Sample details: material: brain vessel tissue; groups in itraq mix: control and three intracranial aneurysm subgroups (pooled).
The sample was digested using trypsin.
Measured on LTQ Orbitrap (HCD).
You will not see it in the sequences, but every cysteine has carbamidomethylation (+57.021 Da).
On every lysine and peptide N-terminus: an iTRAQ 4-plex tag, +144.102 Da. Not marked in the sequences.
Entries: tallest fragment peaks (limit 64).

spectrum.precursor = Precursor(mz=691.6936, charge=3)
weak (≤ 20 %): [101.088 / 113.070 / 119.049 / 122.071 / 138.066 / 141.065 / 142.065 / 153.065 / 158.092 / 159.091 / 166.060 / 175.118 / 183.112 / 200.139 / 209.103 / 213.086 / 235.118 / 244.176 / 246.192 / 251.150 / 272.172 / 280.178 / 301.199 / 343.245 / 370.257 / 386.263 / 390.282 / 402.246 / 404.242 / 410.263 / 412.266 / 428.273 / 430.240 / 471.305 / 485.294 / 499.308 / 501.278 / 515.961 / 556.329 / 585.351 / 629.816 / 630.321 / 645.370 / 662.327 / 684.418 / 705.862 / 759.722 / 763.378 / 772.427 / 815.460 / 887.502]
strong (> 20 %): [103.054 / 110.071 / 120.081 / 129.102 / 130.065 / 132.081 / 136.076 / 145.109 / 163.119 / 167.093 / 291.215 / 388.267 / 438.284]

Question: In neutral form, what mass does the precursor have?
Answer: 2072.059 Da. Working: subtract the proton mass 1.00728 from the m/z, then multiply by 3.

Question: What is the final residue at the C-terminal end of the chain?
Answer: K = lysine.

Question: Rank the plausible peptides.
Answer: VVSTNYNQHAMVFFK
Estimated confidence: 0.99

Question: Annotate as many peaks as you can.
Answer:
ion	m/z
imm H	110.071
imm F	120.081
imm Y	136.076
tag ion	145.109
b(1)	244.176
y(1)	291.215
b(2)	343.245
b(3)-H2O	412.266
y(2)	438.284
y(3)	585.351
b(10) 2+	629.816
b(10) 2+ isotope	630.321
b(5)	645.370
y(4)	684.418
y(11)-NH3 2+	763.378
y(5)	815.460

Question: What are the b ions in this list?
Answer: b1, b2, b5 and b10.

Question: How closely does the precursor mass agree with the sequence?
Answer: m/z calculated: 691.6992. Resulting error: -8.1 ppm.

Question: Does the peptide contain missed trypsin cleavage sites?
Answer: None.